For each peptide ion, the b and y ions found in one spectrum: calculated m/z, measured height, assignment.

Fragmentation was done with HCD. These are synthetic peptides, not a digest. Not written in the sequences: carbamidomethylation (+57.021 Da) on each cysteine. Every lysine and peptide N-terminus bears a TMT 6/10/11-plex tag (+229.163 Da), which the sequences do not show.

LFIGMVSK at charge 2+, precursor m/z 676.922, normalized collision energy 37
(343.254 : 100) b1; (376.276 : 30) y1; (463.308 : 58) y2
(490.323 : 94) b2; (562.376 : 29) y3; (603.407 : 38) b3
(660.428 : 29) b4; (693.417 : 15) y4; (750.438 : 71) y5
(791.469 : 28) b5; (863.522 : 31) y6; (890.537 : 17) b6
(977.569 : 6) b7; (1010.591 : 37) y7

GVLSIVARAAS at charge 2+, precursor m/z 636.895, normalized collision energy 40
(106.050 : 3) y1; (177.087 : 6) y2; (248.124 : 2) y3
(287.192 : 44) b1; (386.260 : 57) b2; (404.225 : 8) y4
(475.262 : 10) y5; (499.344 : 46) b3; (513.337 : 60) b8²⁺
(548.856 : 15) b9²⁺; (574.331 : 10) y6; (584.374 : 18) b10²⁺
(586.376 : 78) b4; (687.415 : 12) y7; (699.460 : 100) b5
(774.447 : 24) y8; (798.529 : 42) b6; (869.566 : 19) b7
(887.531 : 27) y9; (986.599 : 10) y10

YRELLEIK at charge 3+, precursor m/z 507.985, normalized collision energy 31
(245.184 : 4) y2²⁺; (275.171 : 15) b2²⁺; (339.692 : 29) b3²⁺
(376.276 : 90) y1; (396.234 : 20) b4²⁺; (452.776 : 19) b5²⁺
(489.360 : 100) y2; (517.298 : 88) b6²⁺; (565.361 : 6) y7²⁺
(573.840 : 18) b7²⁺; (618.402 : 80) y3; (731.486 : 28) y4
(791.461 : 4) b4; (844.570 : 17) y5; (904.545 : 5) b5
(973.613 : 7) y6; (1033.588 : 11) b6; (1146.672 : 4) b7

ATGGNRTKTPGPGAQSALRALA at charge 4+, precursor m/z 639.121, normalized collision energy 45
(203.139 : 15) y2; (301.207 : 36) b1; (393.725 : 20) b6²⁺
(402.255 : 20) b2; (430.277 : 20) y4; (449.270 : 15) b9³⁺
(459.276 : 18) b3; (500.628 : 47) b11³⁺; (516.298 : 27) b4
(532.979 : 7) b12³⁺; (543.361 : 33) y5; (551.986 : 59) b13³⁺
(556.332 : 9) y15³⁺; (575.665 : 37) b14³⁺; (614.398 : 61) y6
(618.351 : 75) b15³⁺; (622.877 : 9) b8²⁺; (647.362 : 82) b16³⁺
(671.041 : 27) b17³⁺; (673.401 : 16) b9²⁺; (701.430 : 100) y7
(708.736 : 21) b18³⁺; (750.438 : 21) b11²⁺; (751.759 : 11) y21³⁺
(760.769 : 9) b19³⁺; (784.448 : 16) b20³⁺; (827.475 : 16) b13²⁺
(829.489 : 33) y8; (862.994 : 10) b14²⁺; (884.518 : 8) y16²⁺
(887.490 : 13) b7; (900.526 : 24) y9; (957.548 : 39) y10
(970.539 : 9) b16²⁺; (1054.600 : 32) y11; (1111.622 : 21) y12
(1208.675 : 42) y13

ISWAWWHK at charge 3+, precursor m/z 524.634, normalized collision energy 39
(257.171 : 60) y2²⁺; (343.254 : 15) b1; (350.211 : 13) y3²⁺
(376.276 : 84) y1; (430.286 : 16) b2; (443.250 : 3) y4²⁺
(478.769 : 2) y5²⁺; (513.335 : 100) y2; (571.808 : 2) y6²⁺
(616.366 : 31) b3; (687.403 : 91) b4; (699.414 : 24) y3
(873.482 : 32) b5; (885.493 : 4) y4; (956.530 : 2) y5
(1059.561 : 4) b6

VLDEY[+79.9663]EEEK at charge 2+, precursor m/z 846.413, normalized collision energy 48
(329.239 : 100) b1; (376.276 : 39) y1; (442.323 : 24) b2
(505.318 : 17) y2; (557.350 : 60) b3; (634.361 : 9) y3
(686.392 : 16) b4; (763.404 : 4) y4; (929.422 : 3) b5
(1058.464 : 1) b6

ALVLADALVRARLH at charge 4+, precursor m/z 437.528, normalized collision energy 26
(301.207 : 4) b1; (374.556 : 3) y10³⁺; (412.251 : 5) y11³⁺
(414.291 : 38) b2; (432.780 : 3) y7²⁺; (468.299 : 18) y8²⁺
(513.360 : 63) b3; (525.812 : 48) y9²⁺; (561.331 : 100) y10²⁺
(617.873 : 42) y11²⁺; (626.444 : 13) b4; (667.407 : 1) y12²⁺

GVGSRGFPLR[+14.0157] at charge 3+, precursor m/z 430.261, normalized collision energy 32
(189.135 : 100) y1; (200.139 : 18) y3²⁺; (273.674 : 2) y4²⁺
(287.192 : 8) b1; (302.219 : 7) y2; (343.711 : 32) b5²⁺
(372.222 : 12) b6²⁺; (380.235 : 3) y6²⁺; (386.260 : 19) b2
(399.271 : 85) y3; (423.751 : 4) y7²⁺; (443.282 : 31) b3
(445.756 : 72) b7²⁺; (452.262 : 7) y8²⁺; (494.282 : 34) b8²⁺
(501.796 : 6) y9²⁺; (530.314 : 44) b4; (546.340 : 15) y4
(550.824 : 60) b9²⁺; (603.361 : 56) y5; (743.436 : 2) b6

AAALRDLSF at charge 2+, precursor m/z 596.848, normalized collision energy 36
(166.086 : 29) y1; (253.118 : 37) y2; (301.207 : 24) b1
(356.737 : 18) b5²⁺; (372.244 : 29) b2; (414.250 : 100) b6²⁺
(443.282 : 61) b3; (470.793 : 14) b7²⁺; (514.309 : 45) b8²⁺
(556.366 : 61) b4; (637.330 : 12) y5; (750.414 : 10) y6
(821.452 : 22) y7; (827.494 : 6) b6; (892.489 : 63) y8